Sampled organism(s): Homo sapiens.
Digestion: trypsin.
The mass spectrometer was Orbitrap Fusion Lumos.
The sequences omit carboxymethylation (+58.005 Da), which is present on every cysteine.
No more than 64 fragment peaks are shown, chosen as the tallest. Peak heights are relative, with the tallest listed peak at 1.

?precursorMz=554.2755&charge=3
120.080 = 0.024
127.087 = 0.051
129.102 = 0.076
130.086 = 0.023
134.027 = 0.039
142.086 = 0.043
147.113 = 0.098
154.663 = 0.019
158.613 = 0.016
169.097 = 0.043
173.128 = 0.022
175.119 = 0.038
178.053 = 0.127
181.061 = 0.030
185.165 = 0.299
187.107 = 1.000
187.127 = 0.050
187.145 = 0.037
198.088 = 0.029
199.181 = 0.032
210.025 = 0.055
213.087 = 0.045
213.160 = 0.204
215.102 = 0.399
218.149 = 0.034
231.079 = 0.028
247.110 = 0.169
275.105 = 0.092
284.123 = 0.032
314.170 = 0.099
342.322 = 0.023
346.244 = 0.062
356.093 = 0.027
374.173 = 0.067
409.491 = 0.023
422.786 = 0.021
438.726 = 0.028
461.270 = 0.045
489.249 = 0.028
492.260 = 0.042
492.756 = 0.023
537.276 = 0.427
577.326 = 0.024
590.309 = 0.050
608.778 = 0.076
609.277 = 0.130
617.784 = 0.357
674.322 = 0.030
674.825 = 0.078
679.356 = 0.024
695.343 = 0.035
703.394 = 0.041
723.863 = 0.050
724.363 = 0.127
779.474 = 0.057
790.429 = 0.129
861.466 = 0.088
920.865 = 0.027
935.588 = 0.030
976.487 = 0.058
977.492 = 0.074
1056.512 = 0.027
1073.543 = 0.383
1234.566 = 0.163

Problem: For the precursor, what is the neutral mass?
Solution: 1659.805 Da, from (m/z − 1.00728) × 3.

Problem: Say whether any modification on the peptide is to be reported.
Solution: Nope.

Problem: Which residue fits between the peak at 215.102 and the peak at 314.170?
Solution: Gap 99.068: valine (V), residue mass 99.068.

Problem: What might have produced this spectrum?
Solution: DVVICPDASLEDAKK
ID confidence: 99%

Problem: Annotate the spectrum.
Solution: 129.102: y1-H2O, 130.086: y1-NH3, 147.113: y1, 185.165: internal VI-CO, 187.107: a2, 213.087: internal PD, 213.160: internal VI, 215.102: b2, 247.110: internal IC-CO, 275.105: internal IC, 284.123: internal PDA, 314.170: b3, 346.244: y3, 374.173: internal VIC, 461.270: y4, 537.276: y10²⁺, 590.309: y5, 608.778: y11-H2O²⁺, 609.277: y11-NH3²⁺, 617.784: y11²⁺, 674.322: y12²⁺, 703.394: y6, 723.863: y13²⁺, 790.429: y7, 861.466: y8, 976.487: y9, 1056.512: y10-NH3, 1073.543: y10, 1234.566: y11

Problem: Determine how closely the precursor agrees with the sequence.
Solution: With a calculated m/z of 554.2748, the error comes to +1.3 ppm.